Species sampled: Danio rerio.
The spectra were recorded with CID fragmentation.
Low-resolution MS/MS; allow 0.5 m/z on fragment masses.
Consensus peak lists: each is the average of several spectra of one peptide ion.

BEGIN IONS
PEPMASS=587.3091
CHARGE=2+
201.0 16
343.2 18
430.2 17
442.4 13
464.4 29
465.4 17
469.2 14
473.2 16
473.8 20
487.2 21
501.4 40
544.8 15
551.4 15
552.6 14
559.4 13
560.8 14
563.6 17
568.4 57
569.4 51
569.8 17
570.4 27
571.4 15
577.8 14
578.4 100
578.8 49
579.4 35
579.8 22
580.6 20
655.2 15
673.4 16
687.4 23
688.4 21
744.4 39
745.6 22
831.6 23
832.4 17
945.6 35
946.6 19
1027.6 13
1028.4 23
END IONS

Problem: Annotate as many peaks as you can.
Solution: y5 at 501.4 | y7 +VS at 687.4 | y8 +G at 744.4 | y9 +S at 831.6 | y10 +N at 945.6 | y10++ at 473.2 | b3 +DIN at 343.2 | b4 +S at 430.2 | b5 +G at 487.2 | b7 +VS at 673.4 | b11 at 1027.6 | b5-H2O at 469.2 | precursor-H2O++ at 578.4 | y8 13C at 745.6 | y10 13C at 946.6

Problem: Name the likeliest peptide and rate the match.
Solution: DINSGVSPSAVK
Assignment confidence: 0.99

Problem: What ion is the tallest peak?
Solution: Ion precursor-H2O++ is the peak at m/z 578.4: the whole peptide after loss of water.

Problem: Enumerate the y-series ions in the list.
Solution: y5, y7, y8, y9 and y10.

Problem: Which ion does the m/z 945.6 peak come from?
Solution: m/z 945.6 = y10; the last 10 residues (NSGVSPSAVK), charge 1+.